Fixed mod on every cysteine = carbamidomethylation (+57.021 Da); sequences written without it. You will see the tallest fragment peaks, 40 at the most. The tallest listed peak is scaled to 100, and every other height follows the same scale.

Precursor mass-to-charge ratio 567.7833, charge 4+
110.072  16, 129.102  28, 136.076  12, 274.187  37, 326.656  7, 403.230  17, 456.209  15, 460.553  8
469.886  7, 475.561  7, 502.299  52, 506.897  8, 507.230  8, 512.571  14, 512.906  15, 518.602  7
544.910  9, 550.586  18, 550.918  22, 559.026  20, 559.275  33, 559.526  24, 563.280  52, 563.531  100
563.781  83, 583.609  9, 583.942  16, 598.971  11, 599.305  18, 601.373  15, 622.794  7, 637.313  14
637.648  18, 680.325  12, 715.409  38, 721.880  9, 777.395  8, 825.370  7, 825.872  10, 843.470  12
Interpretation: ETKN(deam)SHQNKGHYQNVVEVR
Match confidence: 70%
Other contenders: ETKNSHQ(deam)NKGHYQNVVEVR (confidence 20%); ETKNSHQN(deam)KGHYQNVVEVR (confidence 5%)
Positional isomers that this scan does not fully resolve.
Neutral mass: 2267.104 Da
Assigned peaks for the leading candidate: 563.531 p-NH3 4+ | 563.781 y9-NH3 2+ | 502.299 y4 | 563.280 p-H2O 4+ | 715.409 y6 | 274.187 y2 | 599.305 y15 3+ M+1 | 637.648 y16 3+ M+1 | 403.230 y3 | 110.072 imm(H) | 601.373 y5 | 456.209 b4-H2O | 637.313 y16 3+ | 843.470 y7 | 136.076 imm(Y) | 598.971 y15 3+ | 825.872 b14-NH3 2+ | 721.880 y12 2+ | 777.395 y13-NH3 2+ | 622.794 b11-H2O 2+ | 825.370 b14-H2O 2+

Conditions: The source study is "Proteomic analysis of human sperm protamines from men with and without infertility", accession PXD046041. The sample is from Homo sapiens. Experimental condition: material: sperm; extract: acid-extracted protamines, gel bands of protamine 1 and 2. Enzymatic digestion was performed using trypsin. Instrument | Orbitrap Fusion Lumos.